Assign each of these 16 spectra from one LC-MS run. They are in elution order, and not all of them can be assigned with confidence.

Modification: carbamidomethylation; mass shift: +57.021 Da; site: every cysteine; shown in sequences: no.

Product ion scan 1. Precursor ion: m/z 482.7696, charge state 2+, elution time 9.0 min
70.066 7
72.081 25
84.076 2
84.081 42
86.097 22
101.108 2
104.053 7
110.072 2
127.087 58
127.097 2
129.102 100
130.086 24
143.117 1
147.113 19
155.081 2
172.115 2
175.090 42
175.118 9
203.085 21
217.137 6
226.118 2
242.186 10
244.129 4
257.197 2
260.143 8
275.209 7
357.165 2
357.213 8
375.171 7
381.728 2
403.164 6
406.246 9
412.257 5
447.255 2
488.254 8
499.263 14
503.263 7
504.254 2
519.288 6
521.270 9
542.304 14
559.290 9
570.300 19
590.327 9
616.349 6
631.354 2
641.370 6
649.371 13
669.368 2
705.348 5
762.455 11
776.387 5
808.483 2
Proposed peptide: AMLKDMKK
Probability correct: 99%
Cleavages seen: 7 of 7
Assignments:
  84.081 immonium K-NH3
  86.097 immonium L/I
  101.108 immonium K
  104.053 immonium M
  129.102 y1-H2O
  130.086 y1-NH3
  147.113 y1
  175.090 a2
  203.085 b2
  257.197 y2-H2O
  275.209 y2
  357.213 LKD internal
  375.171 KDM internal
  381.728 y6^2+
  406.246 y3
  447.255 y7^2+
  488.254 MLKD internal
  503.263 y4-H2O
  504.254 y4-NH3
  521.270 y4
  559.290 b5
  631.354 y5-H2O
  649.371 y5
  762.455 y6

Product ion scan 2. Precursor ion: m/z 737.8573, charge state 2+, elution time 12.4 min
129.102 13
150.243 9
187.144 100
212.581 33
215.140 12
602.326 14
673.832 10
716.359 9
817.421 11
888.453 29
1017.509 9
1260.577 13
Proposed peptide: TIENEASNPDRTK
Probability correct: 85%
Lower-ranked matches: something unlisted (15%)
Cleavages seen: 4 of 12
Assignments:
  129.102 y1-H2O
  187.144 a2
  215.140 b2
  817.421 y7
  888.453 y8
  1017.509 y9
  1260.577 y11

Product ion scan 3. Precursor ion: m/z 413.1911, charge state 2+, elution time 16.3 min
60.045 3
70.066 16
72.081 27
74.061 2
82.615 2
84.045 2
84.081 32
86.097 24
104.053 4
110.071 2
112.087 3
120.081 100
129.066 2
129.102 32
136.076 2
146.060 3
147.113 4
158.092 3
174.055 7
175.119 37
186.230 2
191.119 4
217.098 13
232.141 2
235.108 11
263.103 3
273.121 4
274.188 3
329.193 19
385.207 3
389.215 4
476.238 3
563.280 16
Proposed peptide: FDSSVDR
Probability correct: 55%
Lower-ranked matches: something unlisted (45%)
Assignments:
  60.045 immonium S
  72.081 immonium V
  112.087 immonium R-NH3
  120.081 immonium F
  158.092 y1-NH3
  175.119 y1
  235.108 a2
  263.103 b2
  273.121 y2-NH3
  389.215 y3
  563.280 y5

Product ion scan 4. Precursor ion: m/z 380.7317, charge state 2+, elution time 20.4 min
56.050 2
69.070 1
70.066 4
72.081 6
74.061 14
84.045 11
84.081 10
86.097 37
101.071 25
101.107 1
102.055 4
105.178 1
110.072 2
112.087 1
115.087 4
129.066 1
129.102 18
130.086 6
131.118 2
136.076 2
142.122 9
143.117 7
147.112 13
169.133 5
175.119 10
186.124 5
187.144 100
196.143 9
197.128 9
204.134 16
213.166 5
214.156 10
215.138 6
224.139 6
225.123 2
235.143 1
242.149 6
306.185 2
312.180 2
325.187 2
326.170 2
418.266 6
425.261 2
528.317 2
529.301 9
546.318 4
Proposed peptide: TLQITGK
Probability correct: 35%
Lower-ranked matches: TIQITGK (35%); something unlisted (30%)
Leucine and isoleucine cannot be told apart here.
Assignments (top candidate):
  74.061 a1
  84.045 immonium Q-NH3
  84.081 immonium K-NH3
  86.097 immonium L/I
  101.071 immonium Q
  101.107 immonium K
  129.102 y1-H2O
  130.086 y1-NH3
  147.112 y1
  186.124 y2-H2O
  187.144 a2
  197.128 b2-H2O
  204.134 y2
  214.156 LQ-CO internal
  215.138 b2
  242.149 LQ internal
  325.187 b3-H2O
  326.170 b3-NH3
  418.266 y4
  528.317 y5-H2O
  529.301 y5-NH3
  546.318 y5

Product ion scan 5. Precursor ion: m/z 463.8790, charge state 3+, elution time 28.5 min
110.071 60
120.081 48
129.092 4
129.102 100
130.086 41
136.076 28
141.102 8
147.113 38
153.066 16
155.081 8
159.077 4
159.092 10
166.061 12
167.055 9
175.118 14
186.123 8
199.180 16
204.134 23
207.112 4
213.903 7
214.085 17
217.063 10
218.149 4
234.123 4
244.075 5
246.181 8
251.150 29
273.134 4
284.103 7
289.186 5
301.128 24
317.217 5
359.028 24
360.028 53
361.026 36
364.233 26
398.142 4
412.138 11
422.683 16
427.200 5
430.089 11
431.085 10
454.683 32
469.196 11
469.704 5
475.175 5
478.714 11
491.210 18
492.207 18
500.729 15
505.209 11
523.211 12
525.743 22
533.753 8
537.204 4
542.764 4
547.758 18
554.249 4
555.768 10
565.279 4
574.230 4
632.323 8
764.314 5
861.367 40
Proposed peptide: no confident match

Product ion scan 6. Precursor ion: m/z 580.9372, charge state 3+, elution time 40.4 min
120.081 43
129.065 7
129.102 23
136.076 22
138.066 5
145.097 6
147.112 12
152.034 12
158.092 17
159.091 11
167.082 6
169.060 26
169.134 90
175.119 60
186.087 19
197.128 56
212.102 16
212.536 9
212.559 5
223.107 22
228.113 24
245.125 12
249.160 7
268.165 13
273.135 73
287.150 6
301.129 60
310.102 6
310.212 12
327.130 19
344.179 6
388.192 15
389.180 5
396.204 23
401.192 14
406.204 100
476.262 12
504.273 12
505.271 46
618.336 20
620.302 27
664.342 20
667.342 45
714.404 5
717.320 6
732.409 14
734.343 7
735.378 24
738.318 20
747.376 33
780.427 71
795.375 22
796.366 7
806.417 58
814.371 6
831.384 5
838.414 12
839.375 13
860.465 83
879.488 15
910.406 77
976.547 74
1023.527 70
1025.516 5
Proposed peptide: ATFRFGDDPNDVGSSR
Probability correct: 99%
Cleavages seen: 8 of 15
Assignments:
  120.081 immonium F
  145.097 a2
  158.092 y1-NH3
  175.119 y1
  245.125 y2-NH3
  327.130 DPN internal
  388.192 y4-H2O
  389.180 y4-NH3
  406.204 y4
  476.262 b4
  505.271 y5
  620.302 y6
  717.320 y7-NH3
  734.343 y7
  795.375 b7
  814.371 y8-NH3
  831.384 y8
  910.406 b8

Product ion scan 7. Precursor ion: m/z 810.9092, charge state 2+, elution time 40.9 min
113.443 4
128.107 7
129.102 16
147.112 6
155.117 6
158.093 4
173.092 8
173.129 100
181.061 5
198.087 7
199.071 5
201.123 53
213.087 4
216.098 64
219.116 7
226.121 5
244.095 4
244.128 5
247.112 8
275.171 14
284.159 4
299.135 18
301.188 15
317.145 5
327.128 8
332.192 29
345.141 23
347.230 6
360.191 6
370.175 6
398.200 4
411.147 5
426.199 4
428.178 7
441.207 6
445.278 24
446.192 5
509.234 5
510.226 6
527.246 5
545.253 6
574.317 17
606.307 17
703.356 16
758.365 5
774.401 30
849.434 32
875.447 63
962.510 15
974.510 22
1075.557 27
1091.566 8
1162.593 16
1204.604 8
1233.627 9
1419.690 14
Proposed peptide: no peptide assigned
Several fragments fit a peptide of similar m/z: TVTNETVTAEELGGAK (2+), giving y1 147.112, b2 201.123, y3 275.171, y4 332.192, y5 445.278, b5 545.253, y6 574.317, y8 774.401, y9 875.447, y10 974.510, y11 1075.557, y12 1204.604, y14 1419.690

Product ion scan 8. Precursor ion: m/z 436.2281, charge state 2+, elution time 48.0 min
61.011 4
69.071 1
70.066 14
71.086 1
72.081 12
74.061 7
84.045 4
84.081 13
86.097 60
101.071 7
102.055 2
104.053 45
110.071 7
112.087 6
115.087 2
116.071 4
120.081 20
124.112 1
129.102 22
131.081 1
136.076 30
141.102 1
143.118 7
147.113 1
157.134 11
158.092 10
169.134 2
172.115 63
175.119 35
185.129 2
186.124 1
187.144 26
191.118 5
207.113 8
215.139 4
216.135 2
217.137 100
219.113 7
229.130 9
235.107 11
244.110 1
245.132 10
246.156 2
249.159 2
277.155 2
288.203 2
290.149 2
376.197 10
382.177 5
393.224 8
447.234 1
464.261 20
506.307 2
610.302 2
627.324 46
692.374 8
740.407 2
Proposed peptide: M(ox)IFAFAR
Probability correct: 75%
Lower-ranked matches: something unlisted (25%)
Assignments:
  86.097 immonium L/I
  104.053 immonium M
  112.087 immonium R-NH3
  120.081 immonium F
  158.092 y1-NH3
  175.119 y1
  229.130 y2-NH3
  246.156 y2
  290.149 AFA internal
  376.197 y3-NH3
  393.224 y3
  447.234 y4-NH3
  464.261 y4

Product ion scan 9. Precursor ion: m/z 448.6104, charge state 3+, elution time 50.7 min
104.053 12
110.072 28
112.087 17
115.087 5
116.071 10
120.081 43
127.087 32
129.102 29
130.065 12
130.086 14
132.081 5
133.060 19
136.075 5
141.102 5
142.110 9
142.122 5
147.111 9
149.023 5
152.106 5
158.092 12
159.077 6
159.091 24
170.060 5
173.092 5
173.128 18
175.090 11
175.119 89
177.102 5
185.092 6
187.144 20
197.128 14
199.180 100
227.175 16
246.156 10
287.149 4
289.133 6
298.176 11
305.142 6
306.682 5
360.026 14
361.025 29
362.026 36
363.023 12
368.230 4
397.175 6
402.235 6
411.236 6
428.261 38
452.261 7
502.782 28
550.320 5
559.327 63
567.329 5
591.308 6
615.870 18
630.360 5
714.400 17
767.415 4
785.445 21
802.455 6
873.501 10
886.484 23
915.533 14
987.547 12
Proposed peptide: not identified

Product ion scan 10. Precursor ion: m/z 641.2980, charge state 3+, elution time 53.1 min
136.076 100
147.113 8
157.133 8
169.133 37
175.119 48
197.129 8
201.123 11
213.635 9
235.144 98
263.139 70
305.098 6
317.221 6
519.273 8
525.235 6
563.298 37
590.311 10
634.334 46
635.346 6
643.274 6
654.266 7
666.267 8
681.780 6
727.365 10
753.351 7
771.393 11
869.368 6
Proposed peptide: not identified

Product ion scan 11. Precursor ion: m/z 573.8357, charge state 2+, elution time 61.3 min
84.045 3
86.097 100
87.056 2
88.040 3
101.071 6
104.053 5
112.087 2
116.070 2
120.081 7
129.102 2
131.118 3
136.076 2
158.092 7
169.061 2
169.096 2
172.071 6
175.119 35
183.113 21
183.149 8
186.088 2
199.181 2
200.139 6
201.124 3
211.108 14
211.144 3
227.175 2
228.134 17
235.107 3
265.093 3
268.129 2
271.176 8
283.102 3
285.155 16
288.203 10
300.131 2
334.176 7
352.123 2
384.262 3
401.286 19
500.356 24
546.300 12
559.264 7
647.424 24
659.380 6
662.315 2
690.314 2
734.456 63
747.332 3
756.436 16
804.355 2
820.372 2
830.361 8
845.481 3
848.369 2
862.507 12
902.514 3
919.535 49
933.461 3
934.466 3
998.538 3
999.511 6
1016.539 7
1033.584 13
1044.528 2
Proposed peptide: ANVQTFVVLR
Probability correct: 55%
Lower-ranked matches: something unlisted (45%)
Assignments:
  84.045 immonium Q-NH3
  86.097 immonium L/I
  87.056 immonium N
  101.071 immonium Q
  112.087 immonium R-NH3
  120.081 immonium F
  158.092 a2
  169.061 b2-NH3
  175.119 y1
  186.088 b2
  200.139 VQ-CO internal
  228.134 VQ internal
  268.129 b3-NH3
  271.176 y2-NH3
  285.155 b3
  288.203 y2
  734.456 y6
  845.481 y7-NH3
  862.507 y7

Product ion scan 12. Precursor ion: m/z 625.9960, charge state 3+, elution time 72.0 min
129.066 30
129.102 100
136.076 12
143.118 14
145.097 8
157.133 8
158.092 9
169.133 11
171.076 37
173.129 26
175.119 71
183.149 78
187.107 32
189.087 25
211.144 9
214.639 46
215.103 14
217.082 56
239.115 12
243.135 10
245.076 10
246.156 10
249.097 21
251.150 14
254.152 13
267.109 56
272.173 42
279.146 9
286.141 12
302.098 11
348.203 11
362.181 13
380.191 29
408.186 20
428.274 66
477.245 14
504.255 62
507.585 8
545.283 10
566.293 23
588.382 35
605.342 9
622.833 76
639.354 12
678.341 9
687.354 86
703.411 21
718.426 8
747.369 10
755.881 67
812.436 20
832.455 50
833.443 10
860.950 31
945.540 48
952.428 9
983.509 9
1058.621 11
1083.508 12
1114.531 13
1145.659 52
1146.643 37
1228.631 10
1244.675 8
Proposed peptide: unknown

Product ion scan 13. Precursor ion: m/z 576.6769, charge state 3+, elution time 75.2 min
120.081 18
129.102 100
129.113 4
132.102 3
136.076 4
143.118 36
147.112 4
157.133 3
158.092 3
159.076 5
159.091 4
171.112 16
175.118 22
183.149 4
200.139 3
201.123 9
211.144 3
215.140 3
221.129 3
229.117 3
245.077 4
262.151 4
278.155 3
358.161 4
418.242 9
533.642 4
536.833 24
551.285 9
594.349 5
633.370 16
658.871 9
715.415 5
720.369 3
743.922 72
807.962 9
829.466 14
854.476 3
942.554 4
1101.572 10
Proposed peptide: IKGLEDLLGRPLFTR
Probability correct: 99%
Cleavages seen: 8 of 14
Assignments:
  120.081 immonium F
  129.113 immonium R
  143.118 GL-CO internal
  158.092 y1-NH3
  171.112 GL internal
  175.118 y1
  183.149 PL-CO internal
  201.123 DL-CO internal
  211.144 PL internal
  229.117 DL internal
  245.077 ED internal
  358.161 LED internal
  536.833 y9^2+
  594.349 y10^2+
  633.370 y5
  658.871 y11^2+
  715.415 y12^2+
  743.922 y13^2+
  807.962 y14^2+
  829.466 y7-NH3
  942.554 y8-NH3

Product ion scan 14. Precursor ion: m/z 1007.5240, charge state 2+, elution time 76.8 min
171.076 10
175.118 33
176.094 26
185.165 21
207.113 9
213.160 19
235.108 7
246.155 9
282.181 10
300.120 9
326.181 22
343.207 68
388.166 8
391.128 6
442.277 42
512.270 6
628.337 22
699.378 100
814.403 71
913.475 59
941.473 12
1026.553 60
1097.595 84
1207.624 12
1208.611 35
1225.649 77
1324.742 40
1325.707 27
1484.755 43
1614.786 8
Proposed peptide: unassigned

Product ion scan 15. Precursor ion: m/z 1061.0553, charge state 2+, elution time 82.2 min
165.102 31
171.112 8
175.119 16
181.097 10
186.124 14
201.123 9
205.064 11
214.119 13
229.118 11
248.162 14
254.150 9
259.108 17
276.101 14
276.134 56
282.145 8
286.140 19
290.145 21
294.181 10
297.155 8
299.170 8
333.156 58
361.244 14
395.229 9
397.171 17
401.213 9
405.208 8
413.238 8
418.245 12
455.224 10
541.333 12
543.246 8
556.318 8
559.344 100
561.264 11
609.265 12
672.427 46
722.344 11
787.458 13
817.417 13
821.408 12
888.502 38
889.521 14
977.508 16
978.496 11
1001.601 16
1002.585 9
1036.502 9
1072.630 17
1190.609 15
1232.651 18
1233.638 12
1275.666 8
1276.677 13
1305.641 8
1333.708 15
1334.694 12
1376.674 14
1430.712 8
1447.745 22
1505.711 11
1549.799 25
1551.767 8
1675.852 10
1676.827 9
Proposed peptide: NVSASIPVGLFTCITGVSGGGK
Probability correct: 40%
Lower-ranked matches: something unlisted (60%)
Assignments:
  186.124 a2
  214.119 b2
  405.208 y5
  1036.502 y11
  1549.799 y16

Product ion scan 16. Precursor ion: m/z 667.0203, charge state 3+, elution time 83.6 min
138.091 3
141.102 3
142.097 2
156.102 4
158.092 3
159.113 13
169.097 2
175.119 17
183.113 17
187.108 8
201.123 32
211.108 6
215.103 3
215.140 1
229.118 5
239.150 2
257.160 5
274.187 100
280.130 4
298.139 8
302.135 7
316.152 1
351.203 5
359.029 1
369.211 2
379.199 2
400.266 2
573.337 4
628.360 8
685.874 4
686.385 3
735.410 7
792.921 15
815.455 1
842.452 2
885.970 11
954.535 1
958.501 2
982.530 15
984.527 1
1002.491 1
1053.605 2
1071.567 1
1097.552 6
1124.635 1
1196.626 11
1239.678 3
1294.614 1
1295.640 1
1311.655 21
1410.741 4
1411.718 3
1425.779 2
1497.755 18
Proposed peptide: EVSVDVDNAVRDIIAEVR
Probability correct: 95%
Cleavages seen: 9 of 17
Assignments:
  158.092 y1-NH3
  159.113 VS-CO internal
  169.097 VS-H2O internal
  175.119 y1
  187.108 VS internal
  201.123 a2
  211.108 b2-H2O
  215.103 VD internal
  229.118 b2
  257.160 y2-NH3
  274.187 y2
  298.139 b3-H2O
  302.135 SVD internal
  316.152 b3
  628.360 y11^2+
  685.874 y12^2+
  735.410 y13^2+
  792.921 y14^2+
  815.455 y7
  842.452 y15^2+
  885.970 y16^2+
  954.535 y8-NH3
  1053.605 y9-NH3
  1124.635 y10-NH3

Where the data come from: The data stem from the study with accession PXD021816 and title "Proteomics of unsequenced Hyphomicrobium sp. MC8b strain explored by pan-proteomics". The material is from Hyphomicrobium sp. MC8b. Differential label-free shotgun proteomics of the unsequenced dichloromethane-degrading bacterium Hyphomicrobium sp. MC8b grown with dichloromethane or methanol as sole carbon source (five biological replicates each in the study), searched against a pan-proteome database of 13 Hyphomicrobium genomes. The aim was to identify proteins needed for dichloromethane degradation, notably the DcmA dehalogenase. Recorded for this sample: strain: MC8b; material: cells; medium: mineral minimal medium; time: exponential phase; genome: PRJEB40967. The sample was digested using trypsin. Tandem mass spectra were obtained on Q Exactive HF.